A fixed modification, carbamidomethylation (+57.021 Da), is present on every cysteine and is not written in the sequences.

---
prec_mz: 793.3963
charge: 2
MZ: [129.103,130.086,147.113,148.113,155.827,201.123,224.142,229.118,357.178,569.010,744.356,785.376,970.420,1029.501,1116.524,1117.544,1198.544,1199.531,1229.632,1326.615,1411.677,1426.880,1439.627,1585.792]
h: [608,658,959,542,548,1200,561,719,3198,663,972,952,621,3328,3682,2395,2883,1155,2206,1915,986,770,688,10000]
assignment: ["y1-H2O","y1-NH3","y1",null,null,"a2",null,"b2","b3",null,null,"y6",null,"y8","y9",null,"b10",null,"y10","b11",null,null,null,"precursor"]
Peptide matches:
* VEQISPFPYDQIK with a sodium ion in place of a proton (+21.982 Da) (unlocalised) (90%)
From protein: 2-oxoglutarate dehydrogenase, mitochondrial (LOC113495459, A0A7E5VP95)

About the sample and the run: The study's record names Spodoptera frugiperda and Trichoplusia ni. Protease used: trypsin. Fragments with a clear isotope pattern were recalculated as singly charged ions.